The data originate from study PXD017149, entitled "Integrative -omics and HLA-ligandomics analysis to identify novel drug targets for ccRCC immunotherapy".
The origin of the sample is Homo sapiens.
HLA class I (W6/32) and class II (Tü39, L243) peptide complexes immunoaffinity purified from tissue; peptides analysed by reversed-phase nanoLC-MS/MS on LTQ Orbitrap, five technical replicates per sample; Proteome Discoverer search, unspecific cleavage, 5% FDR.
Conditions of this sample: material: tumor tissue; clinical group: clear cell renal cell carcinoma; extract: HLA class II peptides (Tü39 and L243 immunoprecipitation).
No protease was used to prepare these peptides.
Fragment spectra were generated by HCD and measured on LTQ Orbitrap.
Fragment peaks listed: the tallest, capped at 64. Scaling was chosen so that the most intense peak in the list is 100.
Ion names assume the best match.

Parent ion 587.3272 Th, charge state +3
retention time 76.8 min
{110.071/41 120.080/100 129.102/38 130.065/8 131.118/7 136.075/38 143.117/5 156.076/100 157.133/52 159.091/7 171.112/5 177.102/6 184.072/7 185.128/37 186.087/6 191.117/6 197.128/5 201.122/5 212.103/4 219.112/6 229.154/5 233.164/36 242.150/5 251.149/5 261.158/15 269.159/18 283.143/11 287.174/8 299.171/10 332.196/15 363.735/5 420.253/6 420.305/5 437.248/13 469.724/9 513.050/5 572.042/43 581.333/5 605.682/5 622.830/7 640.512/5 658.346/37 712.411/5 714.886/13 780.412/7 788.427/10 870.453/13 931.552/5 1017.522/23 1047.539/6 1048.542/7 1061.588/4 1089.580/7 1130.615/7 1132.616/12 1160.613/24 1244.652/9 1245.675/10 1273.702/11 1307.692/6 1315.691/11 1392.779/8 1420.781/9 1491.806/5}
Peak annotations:
156.076: y1 +H
269.159: y2 +L
437.248: y4 +PA
870.453: y7 +NRY
1017.522: y8 +F
1130.615: y9 +L
1244.652: y10 +N
622.830: y10++
1315.691: y11 +A
658.346: y11++
714.886: y12++ +I
788.427: y13++ +F
185.128: b2 +LA
332.196: b3 +F
1420.781: b12
1491.806: b13 +A
251.149: y2-H2O
157.133: a2
1392.779: a12
186.087: int. AN
191.117: int. AF-CO
219.112: int. AF
233.164: int. FI-CO
261.158: int. FI
299.171: int. IAN
110.071: H immonium
120.080: F immonium
136.075: Y immonium
Interpretation: LAFIANLFNRYPALH
Conf.: secure
PTMs: none; Formula: C85H126N22O19; Monoisotopic mass: 1758.9570 Da; Mass error: +1.6 ppm; Protein match: Plastin-2 (LCP1, P13796); Location: 364-378; Protein's organism: Homo sapiens; Measured neutral mass: 1758.960 Da; Residues the ladder does not order: L1-A2, N9-Y11